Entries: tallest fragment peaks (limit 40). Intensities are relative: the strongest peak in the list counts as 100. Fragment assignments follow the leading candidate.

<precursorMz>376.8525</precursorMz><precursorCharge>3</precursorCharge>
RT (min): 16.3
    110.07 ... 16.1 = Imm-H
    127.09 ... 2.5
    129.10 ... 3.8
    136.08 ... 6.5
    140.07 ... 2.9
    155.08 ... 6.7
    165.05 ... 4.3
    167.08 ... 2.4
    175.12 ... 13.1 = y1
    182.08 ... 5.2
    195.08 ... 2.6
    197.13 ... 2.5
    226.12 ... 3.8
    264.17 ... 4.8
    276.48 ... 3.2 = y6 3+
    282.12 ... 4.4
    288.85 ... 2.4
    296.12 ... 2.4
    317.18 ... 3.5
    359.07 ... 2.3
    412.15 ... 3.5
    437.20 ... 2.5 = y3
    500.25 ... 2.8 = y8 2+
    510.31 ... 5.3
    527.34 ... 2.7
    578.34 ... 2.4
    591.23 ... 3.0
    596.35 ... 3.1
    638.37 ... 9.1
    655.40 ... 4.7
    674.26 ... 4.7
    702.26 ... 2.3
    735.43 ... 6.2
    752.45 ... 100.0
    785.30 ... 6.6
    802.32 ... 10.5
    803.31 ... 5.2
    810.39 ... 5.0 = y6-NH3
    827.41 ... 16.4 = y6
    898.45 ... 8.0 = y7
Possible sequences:
1. ETAPRHMMR (high)
Elemental formula: C45H77N17O13S2 | Calculated monoisotopic mass: 1127.5328 Da | Precursor error: +2.5 ppm | Intensity explained: 22% | Bonds covered: 5 of 8 | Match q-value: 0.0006 | Measured neutral mass: 1127.536 Da

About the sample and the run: Species: Homo sapiens. Protease digestion: not performed. Data were collected on Orbitrap Ascend.